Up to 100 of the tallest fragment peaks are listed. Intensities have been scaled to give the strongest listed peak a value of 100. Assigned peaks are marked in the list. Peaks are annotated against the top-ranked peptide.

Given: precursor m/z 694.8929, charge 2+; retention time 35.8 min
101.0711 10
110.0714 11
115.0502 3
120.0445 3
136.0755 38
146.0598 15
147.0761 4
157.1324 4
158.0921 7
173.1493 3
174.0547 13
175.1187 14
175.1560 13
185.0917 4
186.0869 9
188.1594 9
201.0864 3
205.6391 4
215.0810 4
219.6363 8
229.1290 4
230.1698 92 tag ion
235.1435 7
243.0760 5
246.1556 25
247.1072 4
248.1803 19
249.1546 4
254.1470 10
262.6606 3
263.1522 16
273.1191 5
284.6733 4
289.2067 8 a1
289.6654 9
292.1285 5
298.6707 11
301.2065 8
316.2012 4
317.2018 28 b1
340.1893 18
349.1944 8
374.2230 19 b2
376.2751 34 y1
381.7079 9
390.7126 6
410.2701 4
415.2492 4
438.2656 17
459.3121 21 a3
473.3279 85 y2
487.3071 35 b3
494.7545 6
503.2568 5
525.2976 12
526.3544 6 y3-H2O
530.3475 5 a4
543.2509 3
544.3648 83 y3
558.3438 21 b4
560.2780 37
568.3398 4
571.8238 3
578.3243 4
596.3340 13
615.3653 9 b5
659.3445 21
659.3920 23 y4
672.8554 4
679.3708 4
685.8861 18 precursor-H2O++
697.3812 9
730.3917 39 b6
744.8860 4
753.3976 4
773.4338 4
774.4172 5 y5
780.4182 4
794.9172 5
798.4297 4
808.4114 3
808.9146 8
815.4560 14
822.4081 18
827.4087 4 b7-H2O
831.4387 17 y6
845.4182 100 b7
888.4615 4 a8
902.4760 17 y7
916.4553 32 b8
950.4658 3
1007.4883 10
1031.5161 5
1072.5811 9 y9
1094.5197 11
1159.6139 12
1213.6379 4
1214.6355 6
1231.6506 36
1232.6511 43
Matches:
1. [TMT6plex]-SGLAGDDAPK[TMT6plex] (confidence 0.99)
Elemental formula: C54[13C]8H103N13[15N]2O20
Precursor error: -0.0 ppm
Matched intensity: 50%
Bond coverage: 9 of 9
Taxon: Plasmodium falciparum
Neutral mass: 1387.771 Da
Residues whose order the peaks leave open: none

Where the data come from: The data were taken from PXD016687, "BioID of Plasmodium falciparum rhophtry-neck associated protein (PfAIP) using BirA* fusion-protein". Organism of origin: Plasmodium falciparum. Sample details: material: schizont-infected erythrocytes; genotype: PfAIP-2xFKBP-GFP with mCherry-FRB-BirA* ligase; extract: streptavidin enrichment of biotinylated proteins; method: TMT labelling, nanoLC-MS/MS Q Exactive Plus, positive DDA; mixed samples: rapalog-treated and untreated. Digestion protease: trypsin.